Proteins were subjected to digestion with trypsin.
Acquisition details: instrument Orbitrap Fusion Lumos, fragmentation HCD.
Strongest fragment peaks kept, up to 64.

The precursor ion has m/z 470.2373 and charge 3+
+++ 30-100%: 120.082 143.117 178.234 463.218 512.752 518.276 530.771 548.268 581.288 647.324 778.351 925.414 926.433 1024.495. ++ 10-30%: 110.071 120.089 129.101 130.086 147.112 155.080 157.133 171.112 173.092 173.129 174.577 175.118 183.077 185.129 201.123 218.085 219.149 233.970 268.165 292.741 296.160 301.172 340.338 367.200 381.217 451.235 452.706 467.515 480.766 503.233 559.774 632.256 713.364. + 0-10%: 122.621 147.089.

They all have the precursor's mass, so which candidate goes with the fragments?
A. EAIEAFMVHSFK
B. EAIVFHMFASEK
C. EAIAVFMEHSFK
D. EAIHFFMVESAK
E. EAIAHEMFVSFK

C, EAIAVFMEHSFK. Matched b and y ions stand at 4 for A, 3 for B, 10 for C, 3 for D and 5 for E.

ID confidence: 0.99
Annotated peaks: y(7)+ 925.41, y(7)++ 463.22, y(6)+ 778.35, Imm-F 120.08, y(8)++ 512.75, AV-CO internal 143.12, y(5)+ 647.32, y(4)+ 518.28, y(9)++ 548.27, y(8)+ 1024.50, b(3)-H2O+ 296.16, b(4)-H2O+ 367.20, AV internal 171.11, AI internal 185.13, a(2)+ 173.09, y(3)+ 381.22, y(1)-H2O+ 129.10, b(2)-H2O+ 183.08, AI-CO internal 157.13, y(1)+ 147.11, y(1)-NH3+ 130.09, Imm-H 110.07